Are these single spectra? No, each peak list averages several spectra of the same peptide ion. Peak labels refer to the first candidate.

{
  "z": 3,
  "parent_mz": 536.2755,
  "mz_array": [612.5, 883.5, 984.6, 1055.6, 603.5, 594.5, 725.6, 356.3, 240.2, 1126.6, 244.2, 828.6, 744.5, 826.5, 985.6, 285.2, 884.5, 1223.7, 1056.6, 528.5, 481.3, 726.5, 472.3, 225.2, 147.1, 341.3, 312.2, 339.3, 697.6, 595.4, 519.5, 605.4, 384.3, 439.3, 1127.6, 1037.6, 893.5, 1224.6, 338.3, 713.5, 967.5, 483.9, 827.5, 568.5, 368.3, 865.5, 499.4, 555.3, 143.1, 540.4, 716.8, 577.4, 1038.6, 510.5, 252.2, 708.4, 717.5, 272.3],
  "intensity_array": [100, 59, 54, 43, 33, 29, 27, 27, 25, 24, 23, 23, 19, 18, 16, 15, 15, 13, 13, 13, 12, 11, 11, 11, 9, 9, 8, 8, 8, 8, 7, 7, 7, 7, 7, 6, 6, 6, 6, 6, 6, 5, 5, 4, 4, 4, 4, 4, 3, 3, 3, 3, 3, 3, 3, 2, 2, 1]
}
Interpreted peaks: 312.2 y2, 594.5 y5, 725.6 y6, 826.5 y7, 883.5 y8, 984.6 y9, 1055.6 y10, 528.5 y10^2+, 1126.6 y11, 1223.7 y12, 612.5 y12^2+, 697.6 y14^2+, 384.3 b5, 481.3 b6, 577.4 y5-17, 865.5 y8-18, 967.5 y9-17, 483.9 y9-18^2+, 1037.6 y10-18, 519.5 y10-18^2+, 603.5 y12-18^2+, 605.4 b8-18, 356.3 a5, 595.4 y5 iso1, 726.5 y6 iso1, 827.5 y7 iso1, 884.5 y8 iso1, 985.6 y9 iso1, 1056.6 y10 iso1
Best match: GVGGLPAATGTMNPAHR (confident, 99%)
Modified residues: none
Elemental formula: C67H111N23O21S
Theoretical neutral mass: 1605.8046 Da
Intensity explained: 72%
Backbone bonds with an ion: 10 of 16

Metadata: The analysed material came from Zea mays. The data were collected using HCD fragmentation. Low-resolution MS/MS; allow 0.5 m/z on fragment masses.